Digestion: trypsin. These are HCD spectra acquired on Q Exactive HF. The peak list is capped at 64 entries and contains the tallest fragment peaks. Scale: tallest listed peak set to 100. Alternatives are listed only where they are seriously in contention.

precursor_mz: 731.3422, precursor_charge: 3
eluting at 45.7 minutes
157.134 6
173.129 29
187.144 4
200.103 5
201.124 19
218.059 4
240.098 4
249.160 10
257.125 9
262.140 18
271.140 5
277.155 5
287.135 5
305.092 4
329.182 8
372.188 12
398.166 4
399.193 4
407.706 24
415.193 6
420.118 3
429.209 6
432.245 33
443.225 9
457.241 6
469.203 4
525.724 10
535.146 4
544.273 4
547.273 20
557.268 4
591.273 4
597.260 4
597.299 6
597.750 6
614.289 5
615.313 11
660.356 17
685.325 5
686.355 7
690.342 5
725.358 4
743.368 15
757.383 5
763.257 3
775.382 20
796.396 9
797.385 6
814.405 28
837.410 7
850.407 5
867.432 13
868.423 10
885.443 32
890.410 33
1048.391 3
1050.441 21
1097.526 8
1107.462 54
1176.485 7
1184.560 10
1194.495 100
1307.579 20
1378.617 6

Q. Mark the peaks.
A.
1194.495 → y11
1107.462 → y10
432.245 → y4
890.410 → y8
885.443 → b9
173.129 → a2
814.405 → b8
1050.441 → y9
547.273 → y5
775.382 → y7
1307.579 → y12
201.124 → b2
262.140 → y2
660.356 → y6
743.368 → b7
867.432 → b9-H2O
615.313 → b6
525.724 → y9²⁺
868.423 → b9-NH3
257.125 → int. QQ
796.396 → b8-H2O
329.182 → b3
1176.485 → y11-H2O
1378.617 → y13
457.241 → b4
797.385 → b8-NH3
597.750 → y11²⁺
415.193 → int. QQSA
597.299 → b6-H2O
200.103 → int. AQ
287.135 → int. QSA
271.140 → int. AQA
544.273 → b5
218.059 → int. GC[Carbamidomethyl]
305.092 → int. SGC[Carbamidomethyl]
725.358 → b7-H2O
420.118 → int. SGC[Carbamidomethyl]D

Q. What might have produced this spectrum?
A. SLQQSAQAAISGC[Carbamidomethyl]DDLDGLDK [very high, 99%]

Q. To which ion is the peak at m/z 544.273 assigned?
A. The annotation at m/z 544.273 is b5, which stands for the first 5 residues (SLQQS), charge 1+.

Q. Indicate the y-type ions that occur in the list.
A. y2, y4, y5, y6, y7, y8, y9, y10, y11, y12 and y13.

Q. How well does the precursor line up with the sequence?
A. Referenced to the computed m/z of 731.3427, the error is -0.7 ppm.

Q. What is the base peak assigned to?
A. Identity of m/z 1194.495: y11 - the last 11 residues (SGCDDLDGLDK), charge 1+.